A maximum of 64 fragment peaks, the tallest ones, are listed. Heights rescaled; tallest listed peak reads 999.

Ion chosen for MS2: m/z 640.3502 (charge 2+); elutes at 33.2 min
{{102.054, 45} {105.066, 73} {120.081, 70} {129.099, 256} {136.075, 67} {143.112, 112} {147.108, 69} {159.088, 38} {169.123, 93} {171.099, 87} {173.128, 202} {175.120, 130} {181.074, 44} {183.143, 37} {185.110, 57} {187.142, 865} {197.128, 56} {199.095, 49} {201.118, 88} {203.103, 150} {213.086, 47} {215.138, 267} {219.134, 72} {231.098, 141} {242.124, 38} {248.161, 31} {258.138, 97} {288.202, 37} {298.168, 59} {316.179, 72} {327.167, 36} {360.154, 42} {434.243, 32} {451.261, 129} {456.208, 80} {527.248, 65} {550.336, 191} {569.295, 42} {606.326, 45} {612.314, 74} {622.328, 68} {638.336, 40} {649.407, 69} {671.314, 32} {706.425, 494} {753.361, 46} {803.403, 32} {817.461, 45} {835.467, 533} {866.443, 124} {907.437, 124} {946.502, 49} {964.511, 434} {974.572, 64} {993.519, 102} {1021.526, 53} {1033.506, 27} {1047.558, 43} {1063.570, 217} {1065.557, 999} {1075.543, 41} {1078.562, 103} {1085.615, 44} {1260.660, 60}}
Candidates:
- TLTEEGVVYLR, 99%
Molecular formula: C57H94N14O19 | Intensity explained: 60% | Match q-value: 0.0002 | Neutral mass: 1278.686 Da
Marked peaks: 175.120 is y(1); 288.202 is y(2); 451.261 is y(3); 550.336 is y(4); 649.407 is y(5); 706.425 is y(6); 835.467 is y(7); 964.511 is y(8); 1065.557 is y(9); 215.138 is b(2); 434.243 is y(3)-NH3; 817.461 is y(7)-H2O; 946.502 is y(8)-H2O; 1047.558 is y(9)-H2O; 197.128 is b(2)-H2O; 187.142 is a(2); 203.103 is internal TE-CO; 213.086 is internal TE-H2O; 231.098 is internal TE; 102.054 is Imm-E; 136.075 is Imm-Y

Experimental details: Peptides were generated by digestion with trypsin.